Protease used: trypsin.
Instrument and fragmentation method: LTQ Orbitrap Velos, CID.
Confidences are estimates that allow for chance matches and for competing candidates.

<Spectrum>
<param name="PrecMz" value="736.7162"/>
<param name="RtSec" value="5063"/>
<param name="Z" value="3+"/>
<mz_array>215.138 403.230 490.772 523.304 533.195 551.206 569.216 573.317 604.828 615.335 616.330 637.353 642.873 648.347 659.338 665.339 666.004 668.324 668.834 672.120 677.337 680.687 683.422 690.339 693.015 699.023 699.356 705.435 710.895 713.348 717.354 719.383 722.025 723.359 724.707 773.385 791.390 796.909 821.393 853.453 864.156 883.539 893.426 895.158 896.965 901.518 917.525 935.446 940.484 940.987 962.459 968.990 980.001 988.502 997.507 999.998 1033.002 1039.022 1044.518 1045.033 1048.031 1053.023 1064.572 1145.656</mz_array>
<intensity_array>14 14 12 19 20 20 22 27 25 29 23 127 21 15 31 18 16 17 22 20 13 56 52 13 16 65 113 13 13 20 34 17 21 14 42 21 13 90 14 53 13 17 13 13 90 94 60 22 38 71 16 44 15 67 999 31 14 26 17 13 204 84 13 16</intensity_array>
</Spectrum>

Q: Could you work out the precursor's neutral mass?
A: 2207.127 Da, from (m/z − 1.00728) × 3.

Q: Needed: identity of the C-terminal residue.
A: Lysine [K].

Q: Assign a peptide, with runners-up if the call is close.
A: ITGGSSIDGFPMKPDLFIQGK (99%)

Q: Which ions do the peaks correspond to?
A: 215.138 -> b2; 523.304 -> y9 2+; 616.330 -> b7; 637.353 -> y11 2+; 665.339 -> y19 3+; 699.023 -> y20 3+; 699.356 -> y20 3+ M+1; 705.435 -> y6; 713.348 -> b8-H2O; 796.909 -> y14 2+; 853.453 -> y15 2+; 896.965 -> y16 2+; 935.446 -> b10; 940.484 -> y17 2+; 940.987 -> y17 2+ M+1; 968.990 -> y18 2+; 988.502 -> y19-H2O 2+; 997.507 -> y19 2+; 1039.022 -> y20-H2O 2+; 1048.031 -> y20 2+